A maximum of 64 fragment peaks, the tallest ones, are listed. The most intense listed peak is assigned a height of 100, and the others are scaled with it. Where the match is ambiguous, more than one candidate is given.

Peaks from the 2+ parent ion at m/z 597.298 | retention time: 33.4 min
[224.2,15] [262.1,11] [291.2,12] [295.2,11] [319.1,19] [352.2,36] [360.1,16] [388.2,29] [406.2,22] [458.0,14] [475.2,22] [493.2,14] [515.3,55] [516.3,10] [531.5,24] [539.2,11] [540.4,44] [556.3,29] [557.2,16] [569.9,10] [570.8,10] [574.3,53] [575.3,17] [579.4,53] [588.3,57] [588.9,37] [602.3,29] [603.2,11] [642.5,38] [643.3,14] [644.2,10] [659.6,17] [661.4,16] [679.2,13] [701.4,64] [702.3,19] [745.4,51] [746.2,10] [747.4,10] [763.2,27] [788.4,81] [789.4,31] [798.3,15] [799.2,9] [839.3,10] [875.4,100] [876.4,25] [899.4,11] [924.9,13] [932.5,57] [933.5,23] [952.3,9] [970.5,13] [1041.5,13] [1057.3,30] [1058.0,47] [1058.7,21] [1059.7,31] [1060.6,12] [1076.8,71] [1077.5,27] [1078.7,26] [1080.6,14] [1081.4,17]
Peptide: GGFGSSVSYGAAK[Label:13C(6)], probability 0.99
Modifications: a heavy SILAC label on K13
Elemental formula: C46[13C]6H78N14O18
Share of listed intensity explained: 56%
Bond coverage: 11 of 12
Precursor neutral mass: 1192.581 Da
Peak labels:
[224.2,15] [y2] [262.1,11] [b3] [291.2,12] [a4] [295.2,11] [y3] [319.1,19] [b4] [352.2,36] [y4] [360.1,16] [unassigned] [388.2,29] [b5-18] [406.2,22] [b5] [458.0,14] [unassigned] [475.2,22] [b6-18] [493.2,14] [b6] [515.3,55] [y5] [516.3,10] [y5+i] [531.5,24] [unassigned] [539.2,11] [unassigned] [540.4,44] [y11^2] [556.3,29] [unassigned] [557.2,16] [unassigned] [569.9,10] [unassigned] [570.8,10] [unassigned] [574.3,53] [b7-18] [575.3,17] [b7-18+i] [579.4,53] [unassigned] [588.3,57] [p-18^2] [588.9,37] [unassigned] [602.3,29] [y6] [603.2,11] [y6+i] [642.5,38] [unassigned] [643.3,14] [unassigned] [644.2,10] [unassigned] [659.6,17] [unassigned] [661.4,16] [b8-18] [679.2,13] [b8] [701.4,64] [y7] [702.3,19] [y7+i] [745.4,51] [unassigned] [746.2,10] [unassigned] [747.4,10] [unassigned] [763.2,27] [unassigned] [788.4,81] [y8] [789.4,31] [y8+i] [798.3,15] [unassigned] [799.2,9] [unassigned] [839.3,10] [unassigned] [875.4,100] [y9] [876.4,25] [y9+i] [899.4,11] [b10] [924.9,13] [unassigned] [932.5,57] [y10] [933.5,23] [y10+i] [952.3,9] [b11-18] [970.5,13] [b11] [1041.5,13] [b12] [1057.3,30] [unassigned] [1058.0,47] [unassigned] [1058.7,21] [unassigned] [1059.7,31] [unassigned] [1060.6,12] [unassigned] [1076.8,71] [unassigned] [1077.5,27] [unassigned] [1078.7,26] [unassigned] [1080.6,14] [unassigned] [1081.4,17] [unassigned]

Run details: Sampled organism(s): Mus musculus. Sample conditions: treatment: pulsed SILAC heavy lysine diet. Proteins were digested with trypsin. The spectra were recorded with CID fragmentation. Fragment masses are of low resolution, good to about 0.5 m/z.